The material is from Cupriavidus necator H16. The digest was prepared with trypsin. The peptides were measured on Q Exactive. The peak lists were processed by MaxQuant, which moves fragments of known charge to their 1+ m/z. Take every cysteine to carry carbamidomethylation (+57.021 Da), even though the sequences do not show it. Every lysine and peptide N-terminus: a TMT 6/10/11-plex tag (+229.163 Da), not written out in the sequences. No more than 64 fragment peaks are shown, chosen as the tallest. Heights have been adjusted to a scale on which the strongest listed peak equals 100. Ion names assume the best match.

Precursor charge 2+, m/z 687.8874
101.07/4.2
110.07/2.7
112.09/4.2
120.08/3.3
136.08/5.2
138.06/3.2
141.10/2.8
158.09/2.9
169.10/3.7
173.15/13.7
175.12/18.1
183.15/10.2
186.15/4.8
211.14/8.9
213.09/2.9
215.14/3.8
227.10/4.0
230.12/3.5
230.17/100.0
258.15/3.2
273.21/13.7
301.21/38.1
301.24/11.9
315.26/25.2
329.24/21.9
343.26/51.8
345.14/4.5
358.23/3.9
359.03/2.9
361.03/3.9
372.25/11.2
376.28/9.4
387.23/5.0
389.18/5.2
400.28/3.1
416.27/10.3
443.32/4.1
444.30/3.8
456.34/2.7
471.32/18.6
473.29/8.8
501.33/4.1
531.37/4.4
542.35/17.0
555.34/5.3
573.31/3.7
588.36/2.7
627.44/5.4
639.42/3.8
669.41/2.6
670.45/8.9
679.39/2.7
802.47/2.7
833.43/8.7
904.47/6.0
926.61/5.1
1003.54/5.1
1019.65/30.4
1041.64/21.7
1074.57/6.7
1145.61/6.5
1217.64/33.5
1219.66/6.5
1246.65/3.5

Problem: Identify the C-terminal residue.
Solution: R = arginine.

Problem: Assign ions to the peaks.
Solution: 230.17: intact tag, 301.21: b1, 471.32: b3, 175.12: y1, 542.35: b4, 273.21: a1, 372.25: b2, 833.43: y7, 1074.57: y10, 904.47: y8, 136.08: imm Y, 389.18: int(PYQ), 1003.54: y9, 112.09: imm R-NH3, 101.07: imm Q, 443.32: a3, 573.31: y5, 158.09: y1-NH3, 802.47: b6

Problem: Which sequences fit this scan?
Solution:
#1 AAVAPYQAAQR [very high]

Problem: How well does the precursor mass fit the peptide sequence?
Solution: Computed m/z 687.8882, giving -1.2 ppm error.

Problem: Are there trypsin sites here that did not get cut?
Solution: No missed sites.

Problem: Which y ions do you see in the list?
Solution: y1, y5, y7, y8, y9 and y10.